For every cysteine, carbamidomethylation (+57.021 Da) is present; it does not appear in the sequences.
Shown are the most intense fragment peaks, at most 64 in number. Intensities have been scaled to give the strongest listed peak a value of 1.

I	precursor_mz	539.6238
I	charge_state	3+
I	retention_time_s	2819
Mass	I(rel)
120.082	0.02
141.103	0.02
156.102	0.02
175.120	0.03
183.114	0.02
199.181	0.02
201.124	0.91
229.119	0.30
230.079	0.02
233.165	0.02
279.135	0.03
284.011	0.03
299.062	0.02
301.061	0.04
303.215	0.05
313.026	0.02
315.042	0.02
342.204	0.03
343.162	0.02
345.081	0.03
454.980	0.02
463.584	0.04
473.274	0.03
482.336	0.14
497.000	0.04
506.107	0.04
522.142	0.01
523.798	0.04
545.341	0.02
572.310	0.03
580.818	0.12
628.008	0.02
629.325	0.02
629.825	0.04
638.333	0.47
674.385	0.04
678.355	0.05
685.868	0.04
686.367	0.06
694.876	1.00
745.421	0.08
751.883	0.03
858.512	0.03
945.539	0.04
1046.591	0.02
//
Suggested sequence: DIIN[Deamidated]NTSLAELEKR (very likely, 95%)
Modified residues: deamidation on N4
Molecular formula: C68H117N19O26
Bond coverage: 11 of 13
Source protein: Poly(A)-specific ribonuclease PARN (PARN, O95453)
Taxon: Homo sapiens
Neutral mass: 1615.850 Da
Interpreted peaks:
175.12,y1
201.12,a2
229.12,b2
230.08,int(N[Deamidated]N)
303.22,y2
342.20,b3
343.16,int(IN[Deamidated]N)
463.58,y12^3
473.27,y8^2
523.80,y9^2
545.34,y4
572.31,y10-NH3^2
580.82,y10^2
629.33,y11-H2O^2
629.83,y11-NH3^2
638.33,y11^2
674.39,y5
685.87,y12-H2O^2
686.37,y12-NH3^2
694.88,y12^2
745.42,y6
858.51,y7
945.54,y8
1046.59,y9

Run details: Species of origin: Homo sapiens. The digest was prepared with trypsin. The fragmentation method was HCD.